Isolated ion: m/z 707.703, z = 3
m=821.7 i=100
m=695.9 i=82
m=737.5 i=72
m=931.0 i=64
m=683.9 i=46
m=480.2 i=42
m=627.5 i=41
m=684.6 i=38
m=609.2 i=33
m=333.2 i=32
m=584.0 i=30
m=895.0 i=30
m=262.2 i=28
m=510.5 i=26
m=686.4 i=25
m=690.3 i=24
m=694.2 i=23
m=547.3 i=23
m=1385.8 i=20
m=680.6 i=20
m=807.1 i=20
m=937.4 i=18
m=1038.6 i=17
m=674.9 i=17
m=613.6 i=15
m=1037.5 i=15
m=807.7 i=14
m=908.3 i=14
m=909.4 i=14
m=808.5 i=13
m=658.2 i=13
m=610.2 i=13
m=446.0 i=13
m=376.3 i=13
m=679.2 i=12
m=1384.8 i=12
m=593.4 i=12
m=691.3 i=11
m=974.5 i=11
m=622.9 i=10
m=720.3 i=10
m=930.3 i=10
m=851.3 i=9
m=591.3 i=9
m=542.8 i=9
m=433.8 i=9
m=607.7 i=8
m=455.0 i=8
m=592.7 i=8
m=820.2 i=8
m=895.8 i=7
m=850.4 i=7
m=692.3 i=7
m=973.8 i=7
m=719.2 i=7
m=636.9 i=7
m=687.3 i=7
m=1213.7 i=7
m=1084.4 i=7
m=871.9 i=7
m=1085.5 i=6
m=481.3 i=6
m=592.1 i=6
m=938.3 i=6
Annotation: 262.2 (y2+), 333.2 (y3+), 480.2 (y4+), 609.2 (y5+), 737.5 (y6+), 850.4 (y7+), 937.4 (y8+), 1084.4 (y9+), 542.8 (y9++), 1213.7 (y10+), 607.7 (y10++), 658.2 (y11++), 547.3 (b3+), 694.2 (b4+), 908.3 (b6+), 1037.5 (b7+), 592.7 (b8++), 1384.8 (b10+), 821.7 (b12++), 895.0 (b13++), 931.0 (b14++), 974.5 (b15++), 591.3 (y5-H2O+), 719.2 (y6-H2O+), 720.3 (y6-NH3+), 584.0 (b8-H2O++), 627.5 (b9-H2O++), 683.9 (b10-H2O++), 481.3 (y4+ M+1), 610.2 (y5+ M+1), 938.3 (y8+ M+1)
Proposed sequence: [TMT6plex]-GFIFLTEM[Oxidation]SIQEFASR
How sure: confident, 99%
Not ruled out: -
Modified residues: a TMT 6/10/11-plex tag on the N-terminus and oxidation on M8
Theoretical neutral mass: 2120.0815 Da
Share of listed intensity explained: 59%
Cleavages seen: 13 of 15
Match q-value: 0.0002
Protein match: Glucosamine-6-phosphate deaminase (PAPYR_5649, A0ABQ8UHG3)
Residues: 796-811
Residues whose order the peaks leave open: G1-I3

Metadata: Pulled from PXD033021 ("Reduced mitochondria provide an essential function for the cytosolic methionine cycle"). The biological source of the sample is Paratrimastix pyriformis. Digestion of the proteins employed trypsin. MS instrument: Orbitrap Fusion | fragmentation: CID. Fragments were measured at unit resolution, so match them within 0.5 m/z.